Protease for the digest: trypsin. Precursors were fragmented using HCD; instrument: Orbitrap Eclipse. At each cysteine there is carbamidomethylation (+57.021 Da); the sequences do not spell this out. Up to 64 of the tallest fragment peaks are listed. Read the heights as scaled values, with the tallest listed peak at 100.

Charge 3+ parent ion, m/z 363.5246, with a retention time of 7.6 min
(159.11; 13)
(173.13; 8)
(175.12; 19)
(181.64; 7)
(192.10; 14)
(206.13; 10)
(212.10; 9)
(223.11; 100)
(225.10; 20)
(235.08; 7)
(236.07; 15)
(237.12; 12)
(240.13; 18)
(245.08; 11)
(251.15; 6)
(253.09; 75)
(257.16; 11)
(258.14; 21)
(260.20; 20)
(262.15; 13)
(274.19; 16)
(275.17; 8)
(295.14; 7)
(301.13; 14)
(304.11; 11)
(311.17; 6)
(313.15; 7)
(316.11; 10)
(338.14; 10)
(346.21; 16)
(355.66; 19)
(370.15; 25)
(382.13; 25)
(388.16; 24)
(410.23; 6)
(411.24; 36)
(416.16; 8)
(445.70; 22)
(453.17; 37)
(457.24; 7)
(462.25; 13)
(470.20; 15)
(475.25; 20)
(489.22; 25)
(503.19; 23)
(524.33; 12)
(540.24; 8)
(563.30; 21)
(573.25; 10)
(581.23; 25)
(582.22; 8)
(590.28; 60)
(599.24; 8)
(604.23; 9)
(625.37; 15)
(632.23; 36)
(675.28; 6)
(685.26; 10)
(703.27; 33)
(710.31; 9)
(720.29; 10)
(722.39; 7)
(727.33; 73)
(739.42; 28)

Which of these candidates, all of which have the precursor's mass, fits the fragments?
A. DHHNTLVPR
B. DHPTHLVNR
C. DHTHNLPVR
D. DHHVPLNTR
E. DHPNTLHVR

Pick E, DHPNTLHVR. Looking at matched b and y ions, we get 2 for A, 3 for B, 3 for C, 3 for D and 8 for E.

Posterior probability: 0.99
Peak annotations:
y1: 175.12
y2: 274.19
y3: 411.24
y3 2+: 206.13
y4: 524.33
y5: 625.37
y6: 739.42
b2: 253.09
y2-NH3: 257.16
y6-NH3: 722.39
y7-NH3 2+: 410.23
b2-H2O: 235.08
a2: 225.10
internal-PNT-H2O: 295.14
internal-PNT: 313.15